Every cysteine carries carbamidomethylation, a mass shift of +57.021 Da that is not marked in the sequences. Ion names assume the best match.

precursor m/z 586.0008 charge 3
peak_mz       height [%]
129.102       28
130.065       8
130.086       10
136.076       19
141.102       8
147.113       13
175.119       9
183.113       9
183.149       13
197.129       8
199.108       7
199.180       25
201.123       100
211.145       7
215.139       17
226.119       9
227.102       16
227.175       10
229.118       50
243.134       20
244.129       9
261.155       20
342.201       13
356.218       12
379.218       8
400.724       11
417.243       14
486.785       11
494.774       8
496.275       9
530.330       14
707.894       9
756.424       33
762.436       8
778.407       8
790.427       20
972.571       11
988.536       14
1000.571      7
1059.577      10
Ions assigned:
  147.11 y1
  261.16 y2
  417.24 y4
  530.33 y5
  778.41 y7
  988.54 y9
  494.77 y9++
  1059.58 y10
  707.89 y13++
  229.12 b2
  342.20 b3
  129.10 y1-H2O
  130.09 y1-NH3
  244.13 y2-NH3
  201.12 a2
  183.15 PL-CO internal
  199.18 LL-CO internal
  211.15 PL internal
  215.14 IE-CO internal
  227.18 LL internal
  243.13 IE internal
  356.22 LIE internal
Peptide: DLLIEIAPLPEIGVNK with a sodium ion in place of a proton (+21.982 Da) (unlocalised) - moderate; or DLLIEIAPIPEIGVNK and a sodium ion in place of a proton (+21.982 Da), position not fixed by the fragments - very low
These differ only by I and L, which have the same mass.

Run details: The digest was prepared with trypsin. Instrument and fragmentation method: Q Exactive, HCD.